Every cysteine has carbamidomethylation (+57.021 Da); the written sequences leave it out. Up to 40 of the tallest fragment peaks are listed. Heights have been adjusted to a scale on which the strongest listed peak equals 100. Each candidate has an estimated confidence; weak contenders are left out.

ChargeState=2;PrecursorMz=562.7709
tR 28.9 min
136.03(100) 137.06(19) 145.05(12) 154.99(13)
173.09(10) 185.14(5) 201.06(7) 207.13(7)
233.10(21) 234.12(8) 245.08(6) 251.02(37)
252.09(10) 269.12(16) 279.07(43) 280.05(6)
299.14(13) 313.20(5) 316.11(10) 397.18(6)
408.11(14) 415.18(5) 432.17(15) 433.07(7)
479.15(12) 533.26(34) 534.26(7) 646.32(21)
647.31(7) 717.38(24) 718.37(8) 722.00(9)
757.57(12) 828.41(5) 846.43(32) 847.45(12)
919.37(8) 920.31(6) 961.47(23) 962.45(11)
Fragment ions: y(1)+ +K(+8.01) at 154.99, y(2)+ +N at 269.12, y(3)+ +Y at 432.17, y(4)+ +T at 533.26, y(5)+ +I at 646.32, y(6)+ +A at 717.38, y(7)+ +E at 846.43, y(8)+ +D at 961.47, b(2)+ +YD at 279.07, b(3)+ +E at 408.11, b(4)+ +A at 479.15, y(3)-NH3+ at 415.18, a(2)+ at 251.02, y(4)+ isotope at 534.26, y(5)+ isotope at 647.31, y(6)+ isotope at 718.37, y(7)+ isotope at 847.45, y(8)+ isotope at 962.45
Potential peptides:
1. YDEAITYNK(+8.01) [very high, 99%]
Elemental formula: C44[13C]6H73N9[15N]2O18
Theoretical neutral mass: 1123.5277 Da
Explained intensity: 53%
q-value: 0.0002

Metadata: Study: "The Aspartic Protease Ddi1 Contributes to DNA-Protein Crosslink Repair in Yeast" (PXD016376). In terms of species, the sample is from Saccharomyces cerevisiae. Experimental condition: material: chromatin fraction. The proteins underwent trypsin digestion. Mass spectrometer Orbitrap Fusion, fragmentation HCD. MS2 resolution: low (0.5 m/z tolerance).